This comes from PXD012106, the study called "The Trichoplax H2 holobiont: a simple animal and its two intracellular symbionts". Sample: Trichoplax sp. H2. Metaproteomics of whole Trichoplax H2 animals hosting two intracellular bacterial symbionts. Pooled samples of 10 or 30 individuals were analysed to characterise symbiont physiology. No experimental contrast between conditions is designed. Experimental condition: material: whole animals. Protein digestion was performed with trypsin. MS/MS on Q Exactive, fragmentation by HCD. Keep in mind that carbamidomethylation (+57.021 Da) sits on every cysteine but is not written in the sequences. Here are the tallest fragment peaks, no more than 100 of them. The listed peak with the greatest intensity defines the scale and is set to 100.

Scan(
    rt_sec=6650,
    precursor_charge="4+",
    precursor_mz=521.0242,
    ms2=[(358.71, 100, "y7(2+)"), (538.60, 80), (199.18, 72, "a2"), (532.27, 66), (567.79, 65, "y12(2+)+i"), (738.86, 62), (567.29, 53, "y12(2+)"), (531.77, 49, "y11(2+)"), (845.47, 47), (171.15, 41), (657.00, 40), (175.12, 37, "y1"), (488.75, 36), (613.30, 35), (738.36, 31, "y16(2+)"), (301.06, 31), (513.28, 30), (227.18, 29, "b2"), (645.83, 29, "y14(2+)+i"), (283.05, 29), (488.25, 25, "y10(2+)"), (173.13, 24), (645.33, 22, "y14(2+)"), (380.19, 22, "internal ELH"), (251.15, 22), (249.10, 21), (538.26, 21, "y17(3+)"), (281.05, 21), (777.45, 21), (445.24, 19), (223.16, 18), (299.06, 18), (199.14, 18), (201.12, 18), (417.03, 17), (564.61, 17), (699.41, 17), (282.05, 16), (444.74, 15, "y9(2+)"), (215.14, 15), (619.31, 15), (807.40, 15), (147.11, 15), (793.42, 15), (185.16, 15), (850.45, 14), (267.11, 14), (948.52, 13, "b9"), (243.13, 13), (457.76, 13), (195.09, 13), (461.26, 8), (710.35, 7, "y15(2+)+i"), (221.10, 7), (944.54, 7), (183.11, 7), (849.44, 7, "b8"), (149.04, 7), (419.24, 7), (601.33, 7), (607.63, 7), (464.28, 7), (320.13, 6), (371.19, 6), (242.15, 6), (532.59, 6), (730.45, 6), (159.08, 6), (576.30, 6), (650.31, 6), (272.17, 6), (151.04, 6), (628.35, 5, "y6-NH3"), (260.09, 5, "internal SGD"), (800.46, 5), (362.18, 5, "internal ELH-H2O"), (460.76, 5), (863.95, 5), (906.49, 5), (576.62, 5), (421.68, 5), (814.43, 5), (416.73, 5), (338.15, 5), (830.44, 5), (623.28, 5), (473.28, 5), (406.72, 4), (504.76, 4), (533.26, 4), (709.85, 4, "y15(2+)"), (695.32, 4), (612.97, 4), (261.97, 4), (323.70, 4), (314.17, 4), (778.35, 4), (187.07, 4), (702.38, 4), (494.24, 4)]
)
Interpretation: LLELHGEGVASSGDAGSAVRR [99%]
Molecular formula: C86H145N29O31 | Precursor error: +0.8 ppm | Matched intensity: 35% | Backbone bonds with an ion: 12 of 20 | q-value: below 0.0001 | From protein: Small ribosomal subunit protein eS1 (TRIADDRAFT_36460, B3S6Y0) | Protein positions: 227-247 | Order taken from the database: E3-L4, G13-D14, A15-R20